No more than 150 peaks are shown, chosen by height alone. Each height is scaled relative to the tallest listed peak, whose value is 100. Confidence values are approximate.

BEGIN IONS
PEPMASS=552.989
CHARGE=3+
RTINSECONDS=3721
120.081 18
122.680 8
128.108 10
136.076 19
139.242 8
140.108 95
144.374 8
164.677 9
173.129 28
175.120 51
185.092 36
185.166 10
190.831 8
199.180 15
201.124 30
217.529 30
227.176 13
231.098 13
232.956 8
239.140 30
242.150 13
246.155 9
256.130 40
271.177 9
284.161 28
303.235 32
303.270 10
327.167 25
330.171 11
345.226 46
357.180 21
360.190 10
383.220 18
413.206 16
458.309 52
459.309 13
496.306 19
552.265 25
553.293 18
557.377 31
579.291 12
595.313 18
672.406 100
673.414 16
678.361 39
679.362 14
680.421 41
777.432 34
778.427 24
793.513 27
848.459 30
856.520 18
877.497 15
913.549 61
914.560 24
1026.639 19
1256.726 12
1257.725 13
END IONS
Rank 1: VTTVTEIGK[+56.0262]DVIGLR
Probability correct: 0.90
Alternative assignments: nothing close
Mods: propionylation on K9
Intensity explained: 40%
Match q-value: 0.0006
Protein match: Coatomer subunit alpha (COPA, P53621)
Protein positions: 1203-1217
Neutral mass: 1655.945 Da
Order taken from the database: V1-T2, T3-V4, T5-E6, G13-L14
Fragment ions: 672.406 (y6) | 913.549 (y8) | 458.309 (y4) | 175.120 (y1) | 345.226 (y3) | 557.377 (y5) | 201.124 (b2) | 284.161 (b3-18) | 173.129 (a2) | 914.560 (y8+i) | 357.180 (internal GK[+56.0262]D) | 1026.639 (y9) | 856.520 (y7) | 673.414 (y6+i) | 459.309 (y4+i) | 1257.725 (y11+i) | 1256.726 (y11) | 271.177 (y2-17)

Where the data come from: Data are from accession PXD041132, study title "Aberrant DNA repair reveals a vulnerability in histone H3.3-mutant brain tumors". The sample material stems from Homo sapiens. Experimental condition: strain: U2OS; material: cells (histone gel bands from total extract). Cleaved with trypsin. The fragmentation method was HCD, and the measurements were made on Q Exactive HF.